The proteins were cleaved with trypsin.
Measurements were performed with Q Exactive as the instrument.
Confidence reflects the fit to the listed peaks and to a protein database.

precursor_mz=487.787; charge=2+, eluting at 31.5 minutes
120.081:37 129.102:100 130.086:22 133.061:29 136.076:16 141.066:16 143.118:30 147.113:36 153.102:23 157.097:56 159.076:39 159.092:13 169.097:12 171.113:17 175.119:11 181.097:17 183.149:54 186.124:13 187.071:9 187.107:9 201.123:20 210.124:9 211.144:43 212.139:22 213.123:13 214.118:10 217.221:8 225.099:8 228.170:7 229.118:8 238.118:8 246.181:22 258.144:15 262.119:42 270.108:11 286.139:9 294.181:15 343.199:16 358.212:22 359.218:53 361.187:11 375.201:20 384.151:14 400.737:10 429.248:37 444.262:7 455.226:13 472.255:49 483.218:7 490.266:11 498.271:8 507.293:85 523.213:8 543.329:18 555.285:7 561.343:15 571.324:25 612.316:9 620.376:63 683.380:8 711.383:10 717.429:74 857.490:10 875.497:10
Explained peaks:
147.11,y1 +K
246.18,y2 +V
507.29,y4 +FN
620.38,y5 +L
717.43,y6 +P
359.22,y6++
875.50,y8 +GT
157.10,b2 +VG
258.14,b3 +T
130.09,y1-NH3
228.17,y2-H2O
343.20,y3-NH3
490.27,y4-NH3
400.74,y7-H2O++
857.49,y8-H2O
429.25,y8-H2O++
711.38,b7-H2O
129.10,a2
141.07,internal-GT-H2O
159.08,internal-GT
183.15,internal-PL-CO
186.12,internal-NV-CO
211.14,internal-PL
214.12,internal-NV
262.12,internal-FN
358.21,internal-PLF
361.19,internal-FNV
375.20,internal-LFN
472.26,internal-PLFN
571.32,internal-PLFNV
120.08,imm(F)
Ranked matches:
* VGTPLFNVK [0.99]
Modifications: none
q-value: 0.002
Protein: Elongation factor 2 (AA0117_g10212, A0A177DKK1)
Protein positions: 761-769
Neutral mass: 973.559 Da
Order taken from the database: F6-N7